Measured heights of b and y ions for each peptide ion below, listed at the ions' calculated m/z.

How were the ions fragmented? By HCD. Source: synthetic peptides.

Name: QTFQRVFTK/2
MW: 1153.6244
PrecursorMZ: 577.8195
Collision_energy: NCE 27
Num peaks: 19
147.11 669 y1
230.11 300 b2
248.16 779 y2
377.18 60 b3
380.71 80 b6++
395.23 350 y3
454.24 70 b7++
463.27 220 y7++
494.30 120 y4
504.77 380 b8++
513.79 260 y8++
650.40 230 y5
661.34 110 b5
760.41 290 b6
778.46 290 y6
907.48 709 b7
925.53 999 y7
1008.53 579 b8
1026.57 380 y8

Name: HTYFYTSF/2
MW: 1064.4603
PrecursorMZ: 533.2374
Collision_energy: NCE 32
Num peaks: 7
166.09 999 y1
239.11 320 b2
253.12 450 y2
402.18 150 b3
549.25 490 b4
712.31 200 b5
813.36 50 b6

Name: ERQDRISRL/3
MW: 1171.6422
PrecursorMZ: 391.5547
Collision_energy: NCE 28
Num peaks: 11
132.10 100 y1
286.15 100 b2
322.71 999 y5++
343.17 250 b5++
375.24 949 y3
380.23 250 y6++
443.23 100 b7++
444.26 599 y7++
488.32 550 y4
521.28 50 b8++
529.24 650 b4

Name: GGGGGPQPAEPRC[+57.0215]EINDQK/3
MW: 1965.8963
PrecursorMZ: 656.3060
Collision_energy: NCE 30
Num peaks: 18
115.05 20 b2
147.11 40 y1
172.07 10 b3
229.09 30 b4
275.17 60 y2
286.11 70 b5
511.23 30 b7
580.28 220 y9++
644.80 10 y10++
680.32 30 y11++
728.85 999 y12++
792.88 40 y13++
841.40 220 y14++
869.91 100 y15++
898.42 40 y16++
926.93 30 y17++
1159.55 30 y9
1456.68 20 y12